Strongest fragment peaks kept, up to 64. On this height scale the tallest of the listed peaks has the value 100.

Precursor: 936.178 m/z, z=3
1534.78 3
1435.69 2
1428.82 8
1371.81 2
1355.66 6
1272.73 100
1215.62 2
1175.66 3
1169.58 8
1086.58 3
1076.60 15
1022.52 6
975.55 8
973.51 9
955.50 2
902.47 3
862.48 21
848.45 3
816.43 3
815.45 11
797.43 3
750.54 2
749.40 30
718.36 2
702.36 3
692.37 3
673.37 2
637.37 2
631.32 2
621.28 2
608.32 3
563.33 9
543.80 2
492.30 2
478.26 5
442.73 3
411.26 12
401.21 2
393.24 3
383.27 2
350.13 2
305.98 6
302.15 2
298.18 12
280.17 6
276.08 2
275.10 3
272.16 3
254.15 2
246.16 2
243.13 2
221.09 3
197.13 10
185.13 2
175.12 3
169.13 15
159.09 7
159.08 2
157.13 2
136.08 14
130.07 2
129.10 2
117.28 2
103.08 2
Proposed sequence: GTGKWTAISALEYGVPVTLIGEAVFAR
Reliability: very high, 99%
Next best: none
Modifications: none
Calculated monoisotopic mass: 2805.5065 Da
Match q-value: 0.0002
Protein match: 6-phosphogluconate dehydrogenase, decarboxylating (PGD, P52209)
Residues: 262-288
Peak assignments: {"136.08": "immonium Y", "157.13": "int AI-CO", "159.08": "b2", "159.09": "immonium W", "169.13": "int VP-CO", "175.12": "y1", "185.13": "int AI", "197.13": "int VP", "221.09": "int YG", "243.13": "int LE", "246.16": "y2", "254.15": "int GVP", "272.16": "int AIS", "280.17": "int PVT-H2O", "298.18": "int PVT", "350.13": "int EYG", "411.26": "int PVTL", "442.73": "b9-H2O(2+)", "478.26": "b10-H2O(2+)", "492.30": "y4", "543.80": "b11(2+)", "563.33": "y5", "608.32": "b12(2+)", "631.32": "b6", "692.37": "y6", "702.36": "b7", "718.36": "b14(2+)", "749.40": "y7", "797.43": "b8-H2O", "815.45": "b8", "816.43": "b16(2+)", "862.48": "y8", "902.47": "b9", "955.50": "b10-H2O", "973.51": "b10", "975.55": "y9", "1076.60": "y10", "1086.58": "b11", "1175.66": "y11", "1215.62": "b12", "1272.73": "y12", "1371.81": "y13", "1428.82": "y14", "1435.69": "b14", "1534.78": "b15"}

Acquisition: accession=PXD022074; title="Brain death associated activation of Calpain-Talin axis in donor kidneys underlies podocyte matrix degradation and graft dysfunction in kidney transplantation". The sample comes from Homo sapiens. Sample conditions: run type: fraction series; material: kidney cortex biopsy, pooled; fraction: gel slice 14. Protease: trypsin. Instrument used: Q Exactive HF.